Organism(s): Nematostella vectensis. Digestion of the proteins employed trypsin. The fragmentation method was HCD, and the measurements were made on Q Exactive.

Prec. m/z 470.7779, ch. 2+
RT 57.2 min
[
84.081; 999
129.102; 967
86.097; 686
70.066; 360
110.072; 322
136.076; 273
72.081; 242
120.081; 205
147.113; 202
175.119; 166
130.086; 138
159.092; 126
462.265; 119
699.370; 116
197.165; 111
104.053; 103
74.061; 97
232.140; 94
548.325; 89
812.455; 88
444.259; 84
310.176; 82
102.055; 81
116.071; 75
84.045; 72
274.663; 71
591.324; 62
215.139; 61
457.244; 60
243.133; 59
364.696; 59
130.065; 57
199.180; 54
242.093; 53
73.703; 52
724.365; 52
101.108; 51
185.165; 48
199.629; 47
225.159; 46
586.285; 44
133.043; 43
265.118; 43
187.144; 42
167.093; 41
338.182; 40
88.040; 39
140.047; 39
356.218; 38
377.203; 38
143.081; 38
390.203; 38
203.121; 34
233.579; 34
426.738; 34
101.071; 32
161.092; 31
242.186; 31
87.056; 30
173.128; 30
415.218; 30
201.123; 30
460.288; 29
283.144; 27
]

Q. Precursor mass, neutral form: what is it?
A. Result 939.541 Da; calc: (m/z − 1.00728) × 2.

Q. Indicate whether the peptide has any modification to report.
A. No, nothing to report.

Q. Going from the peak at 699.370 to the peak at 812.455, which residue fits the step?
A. They sit 113.085 apart, and that matches leucine or isoleucine (L/I) (residue mass 113.084).

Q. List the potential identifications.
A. KLIEFYK [near certain, 99%]

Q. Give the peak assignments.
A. immonium E-H2O at 84.045, immonium K-NH3 at 84.081, immonium L/I at 86.097, a1 at 101.108, immonium E at 102.055, immonium F at 120.081, y1-H2O at 129.102, y1-NH3 at 130.086, immonium Y at 136.076, y1 at 147.113, b2-NH3 at 225.159, b2 at 242.186, y2 at 310.176, int LIE at 356.218, int IEF at 390.203, y3 at 457.244, parent-NH3^2 at 462.265, y4 at 586.285, y5 at 699.370, y6 at 812.455

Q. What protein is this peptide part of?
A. Glucosamine-6-phosphate isomerase (NEMVEDRAFT_v1g180131, A7RND1), residues 51 to 57.

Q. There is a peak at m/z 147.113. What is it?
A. Assignment for m/z 147.113: y1, i.e. the last residue (K), charge 1+.